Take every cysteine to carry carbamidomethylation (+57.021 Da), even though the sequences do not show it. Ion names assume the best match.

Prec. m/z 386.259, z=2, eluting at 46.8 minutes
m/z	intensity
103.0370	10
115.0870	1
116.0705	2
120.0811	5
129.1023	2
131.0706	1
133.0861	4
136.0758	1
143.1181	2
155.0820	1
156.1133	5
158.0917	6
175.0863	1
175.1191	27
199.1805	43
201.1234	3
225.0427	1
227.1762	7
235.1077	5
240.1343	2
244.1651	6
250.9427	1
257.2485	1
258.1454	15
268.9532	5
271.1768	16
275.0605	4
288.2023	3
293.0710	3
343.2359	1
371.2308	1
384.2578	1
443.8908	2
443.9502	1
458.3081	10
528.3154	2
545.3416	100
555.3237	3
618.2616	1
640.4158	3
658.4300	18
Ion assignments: y1 (175.1191); y2 (288.2023); y4 (458.3081); y5 (545.3416); y6 (658.4300); b2 (227.1762); b4 (371.2308); y1-NH3 (158.0917); y2-NH3 (271.1768); y3-NH3 (384.2578); y5-NH3 (528.3154); y6-H2O (640.4158); a2 (199.1805); a4 (343.2359); LS internal (201.1234); LSG-H2O internal (240.1343); LSG internal (258.1454)
Peptide: LLSGILR [low, 50%]; ILSGIIR [low, 50%]
Precursor neutral mass: 770.503 Da

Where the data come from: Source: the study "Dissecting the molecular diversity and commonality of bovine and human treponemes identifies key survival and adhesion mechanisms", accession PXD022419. Sample details: material: cell pellet. Enzyme used for proteolysis: trypsin. Data acquired on Q Exactive.